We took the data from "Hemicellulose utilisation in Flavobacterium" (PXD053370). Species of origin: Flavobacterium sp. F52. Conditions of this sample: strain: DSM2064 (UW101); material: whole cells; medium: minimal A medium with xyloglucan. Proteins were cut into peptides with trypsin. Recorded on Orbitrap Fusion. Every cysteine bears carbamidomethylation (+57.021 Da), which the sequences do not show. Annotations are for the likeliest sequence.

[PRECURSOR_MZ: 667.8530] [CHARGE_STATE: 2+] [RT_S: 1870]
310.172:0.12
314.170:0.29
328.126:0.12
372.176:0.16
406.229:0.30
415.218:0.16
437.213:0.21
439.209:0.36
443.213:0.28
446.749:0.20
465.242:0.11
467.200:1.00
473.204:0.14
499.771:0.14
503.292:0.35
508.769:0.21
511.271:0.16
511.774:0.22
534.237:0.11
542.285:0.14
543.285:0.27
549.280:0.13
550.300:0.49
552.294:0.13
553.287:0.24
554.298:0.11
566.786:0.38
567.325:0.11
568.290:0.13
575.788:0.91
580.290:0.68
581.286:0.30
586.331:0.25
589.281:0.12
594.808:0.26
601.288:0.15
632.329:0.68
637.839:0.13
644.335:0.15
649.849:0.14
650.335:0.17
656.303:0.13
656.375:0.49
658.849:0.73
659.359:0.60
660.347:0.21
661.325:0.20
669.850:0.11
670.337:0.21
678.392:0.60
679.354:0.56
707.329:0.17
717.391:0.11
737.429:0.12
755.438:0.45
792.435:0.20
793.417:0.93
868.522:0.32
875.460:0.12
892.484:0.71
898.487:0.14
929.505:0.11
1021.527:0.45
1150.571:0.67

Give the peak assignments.
ion	m/z
y3	437.213
y4	550.300
y5	678.392
y6	793.417
y7	892.484
y7(2+)	446.749
y8	1021.527
y8(2+)	511.271
y9	1150.571
y9(2+)	575.788
y10(2+)	632.329
b3	314.170
b4	443.213
b5	542.285
b8	898.487
y7-NH3	875.460
y9-H2O(2+)	566.786
a4	415.218
p-H2O(2+)	658.849
internal IEE	372.176

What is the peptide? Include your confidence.
AIEEVDKIFDR
Assignment confidence: 99%
Next best: none close

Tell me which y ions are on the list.
y3, y4, y5, y6, y7, y8, y9 and y10.

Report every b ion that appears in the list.
b3, b4, b5 and b8.

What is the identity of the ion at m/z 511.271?
The signal at m/z 511.271 is annotated y8(2+): the last 8 residues (EVDKIFDR), charge 2+.